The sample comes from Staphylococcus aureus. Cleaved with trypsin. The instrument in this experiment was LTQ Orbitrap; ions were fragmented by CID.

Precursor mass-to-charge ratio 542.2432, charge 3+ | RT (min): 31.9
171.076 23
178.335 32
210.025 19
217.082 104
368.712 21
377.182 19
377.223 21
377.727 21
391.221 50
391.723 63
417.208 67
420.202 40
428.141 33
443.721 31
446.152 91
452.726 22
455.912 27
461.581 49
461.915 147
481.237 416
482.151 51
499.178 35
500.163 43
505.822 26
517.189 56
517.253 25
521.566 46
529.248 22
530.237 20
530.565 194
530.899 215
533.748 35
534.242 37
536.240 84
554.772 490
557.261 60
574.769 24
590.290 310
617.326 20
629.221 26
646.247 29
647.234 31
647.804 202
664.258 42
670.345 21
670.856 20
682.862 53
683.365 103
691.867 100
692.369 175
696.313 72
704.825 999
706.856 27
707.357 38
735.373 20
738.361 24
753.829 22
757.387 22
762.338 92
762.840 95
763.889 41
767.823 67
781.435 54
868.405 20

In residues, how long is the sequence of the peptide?
Number of residues: 15.

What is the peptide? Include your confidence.
TDNDAFGAYLHMGGR
Conf.: firm, 99%

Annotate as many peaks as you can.
217.082 [b2] | 417.208 [y7++] | 420.202 [y4] | 428.141 [b4-H2O] | 446.152 [b4] | 452.726 [y8++] | 481.237 [y9++] | 499.178 [b5-H2O] | 500.163 [b5-NH3] | 517.189 [b5] | 536.240 [p-H2O+++] | 554.772 [y10++] | 557.261 [y5] | 590.290 [y11++] | 646.247 [b6-H2O] | 647.234 [b6-NH3] | 647.804 [y12++] | 664.258 [b6] | 670.345 [y6] | 696.313 [y13-NH3++] | 704.825 [y13++] | 753.829 [y14-NH3++] | 762.338 [y14++] | 762.840 [y14++ 13C]

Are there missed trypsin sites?
None present.

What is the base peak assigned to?
The ion at m/z 704.825 is y13++, corresponding to the last 13 residues (NDAFGAYLHMGGR), charge 2+.

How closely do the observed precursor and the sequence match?
Calc. m/z 542.2439, error -1.4 ppm.